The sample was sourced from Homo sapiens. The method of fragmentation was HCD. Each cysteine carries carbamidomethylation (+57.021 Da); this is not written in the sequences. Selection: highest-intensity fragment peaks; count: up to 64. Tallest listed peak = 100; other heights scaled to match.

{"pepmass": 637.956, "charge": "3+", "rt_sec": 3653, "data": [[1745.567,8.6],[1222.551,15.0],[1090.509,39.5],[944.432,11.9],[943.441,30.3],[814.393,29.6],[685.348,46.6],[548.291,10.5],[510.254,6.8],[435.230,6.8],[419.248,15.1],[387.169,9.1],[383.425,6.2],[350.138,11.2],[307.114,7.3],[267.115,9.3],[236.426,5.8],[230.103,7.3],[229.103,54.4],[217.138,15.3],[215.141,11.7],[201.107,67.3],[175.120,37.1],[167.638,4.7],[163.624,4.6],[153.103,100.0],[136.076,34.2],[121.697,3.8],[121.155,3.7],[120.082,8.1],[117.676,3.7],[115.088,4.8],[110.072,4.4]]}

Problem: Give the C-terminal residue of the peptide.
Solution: Residue: arginine (R).

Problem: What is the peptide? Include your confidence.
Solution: PMIEGYMFEEHEMIR (99%)

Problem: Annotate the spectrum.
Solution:
  110.07 imm(H)
  120.08 imm(F)
  136.08 imm(Y)
  175.12 y1
  201.11 a2
  229.10 b2
  350.14 internal-EGY
  419.25 y3
  548.29 y4
  685.35 y5
  814.39 y6
  943.44 y7
  1090.51 y8

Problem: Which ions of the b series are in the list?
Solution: b2.

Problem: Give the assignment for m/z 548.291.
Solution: The signal at m/z 548.291 corresponds to y4, namely the last 4 residues (EMIR), charge 1+.

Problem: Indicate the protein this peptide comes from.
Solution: Protein unc-45 homolog A (UNC45A, Q9H3U1), residues 778 to 792.